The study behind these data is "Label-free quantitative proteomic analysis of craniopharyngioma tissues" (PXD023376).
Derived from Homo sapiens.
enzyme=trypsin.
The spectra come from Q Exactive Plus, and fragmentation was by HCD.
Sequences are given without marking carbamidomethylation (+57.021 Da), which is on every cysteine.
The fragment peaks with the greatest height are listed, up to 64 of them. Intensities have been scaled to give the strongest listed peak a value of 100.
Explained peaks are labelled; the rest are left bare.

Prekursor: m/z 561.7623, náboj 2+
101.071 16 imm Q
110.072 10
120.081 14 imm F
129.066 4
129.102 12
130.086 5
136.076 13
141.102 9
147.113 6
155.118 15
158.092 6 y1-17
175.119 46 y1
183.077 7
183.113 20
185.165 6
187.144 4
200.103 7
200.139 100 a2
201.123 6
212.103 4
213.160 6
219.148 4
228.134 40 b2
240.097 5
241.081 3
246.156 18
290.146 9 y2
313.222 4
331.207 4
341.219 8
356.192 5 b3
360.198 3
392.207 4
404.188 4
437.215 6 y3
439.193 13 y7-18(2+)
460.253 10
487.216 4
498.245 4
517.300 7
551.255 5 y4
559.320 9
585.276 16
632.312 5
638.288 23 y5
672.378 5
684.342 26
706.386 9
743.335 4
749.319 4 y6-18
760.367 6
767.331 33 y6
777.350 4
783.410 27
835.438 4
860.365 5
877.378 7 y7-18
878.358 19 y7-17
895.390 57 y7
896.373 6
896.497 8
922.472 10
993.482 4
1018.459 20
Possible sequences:
1. NIQESNFDR (prob. 0.99)
Modifications: none
Elemental formula: C46H71N15O18
Monoisotopic mass: 1121.5102 Da
Matched intensity: 51%
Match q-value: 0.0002
Organism: Homo sapiens
Order not fixed by the main ion series: N1-I2
Probably mixed in: GAVIVVSHDAR [z=2] - b2 = 129.066; y2 = 246.156; b4 = 341.219; y4 = 498.245; y5 = 585.276; y6 = 684.342; y7 = 783.410; y8 = 896.497